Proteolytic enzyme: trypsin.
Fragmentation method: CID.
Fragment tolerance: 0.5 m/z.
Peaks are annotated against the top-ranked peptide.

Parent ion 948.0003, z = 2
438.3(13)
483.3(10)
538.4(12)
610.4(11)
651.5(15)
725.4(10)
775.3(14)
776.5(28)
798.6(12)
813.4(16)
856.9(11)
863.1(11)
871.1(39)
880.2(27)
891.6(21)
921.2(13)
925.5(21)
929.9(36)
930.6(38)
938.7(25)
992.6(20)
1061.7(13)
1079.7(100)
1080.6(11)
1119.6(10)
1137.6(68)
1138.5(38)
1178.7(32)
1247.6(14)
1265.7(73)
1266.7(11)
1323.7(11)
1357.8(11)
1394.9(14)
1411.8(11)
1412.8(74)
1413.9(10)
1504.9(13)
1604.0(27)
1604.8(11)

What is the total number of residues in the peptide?
Residue count: 17.

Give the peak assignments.
y(4) 538.4
y(6) +TH 776.5
y(7) +D 891.6
y(8) +T 992.6
y(9) +S 1079.7
y(10) +V 1178.7
y(11) +S 1265.7
y(12) +F 1412.8
y(14)++ +NV 813.4
y(15)++ +V 863.1
b(5) 483.3
b(11) 1119.6
b(13) +TH 1357.8
b(14) +F 1504.9
b(15) +V 1604.0
b(16)++ +H 871.1
y(9)-H2O 1061.7
b(8)-H2O 798.6
y(9) iso1 1080.6
y(11) iso1 1266.7
y(12) iso1 1413.9
b(15) iso1 1604.8

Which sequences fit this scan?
{"LGVNVFSVSTDTHFVHK(+8)": 0.99}